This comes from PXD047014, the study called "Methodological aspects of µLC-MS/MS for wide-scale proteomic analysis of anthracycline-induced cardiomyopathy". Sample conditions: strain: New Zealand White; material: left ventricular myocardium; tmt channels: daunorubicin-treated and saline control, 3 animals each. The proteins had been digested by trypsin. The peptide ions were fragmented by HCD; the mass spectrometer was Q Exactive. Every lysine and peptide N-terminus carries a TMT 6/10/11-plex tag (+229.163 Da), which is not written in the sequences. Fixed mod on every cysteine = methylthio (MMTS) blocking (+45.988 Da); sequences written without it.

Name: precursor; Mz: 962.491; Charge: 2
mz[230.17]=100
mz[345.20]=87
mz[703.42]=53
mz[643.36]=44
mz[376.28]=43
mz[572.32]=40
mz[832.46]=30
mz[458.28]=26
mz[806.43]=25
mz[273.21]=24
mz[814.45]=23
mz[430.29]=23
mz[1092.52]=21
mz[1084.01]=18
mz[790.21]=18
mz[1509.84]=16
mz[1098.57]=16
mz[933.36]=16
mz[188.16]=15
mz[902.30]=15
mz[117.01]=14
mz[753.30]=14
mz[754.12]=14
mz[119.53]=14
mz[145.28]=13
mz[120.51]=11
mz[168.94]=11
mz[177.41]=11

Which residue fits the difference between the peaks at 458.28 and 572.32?
A difference of 114.04 is observed; it matches asparagine (N), residue mass 114.04.

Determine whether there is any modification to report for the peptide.
No modification to report.

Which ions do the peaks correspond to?
376.28 [y1]; 703.42 [y4]; 832.46 [y5]; 345.20 [b1]; 458.28 [b2]; 572.32 [b3]; 643.36 [b4]; 806.43 [b5]; 1092.52 [b8]; 814.45 [y5-H2O]; 430.29 [a2]; 230.17 [intact tag]

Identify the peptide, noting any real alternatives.
1. DINAYNGDEPTEK, probability 0.99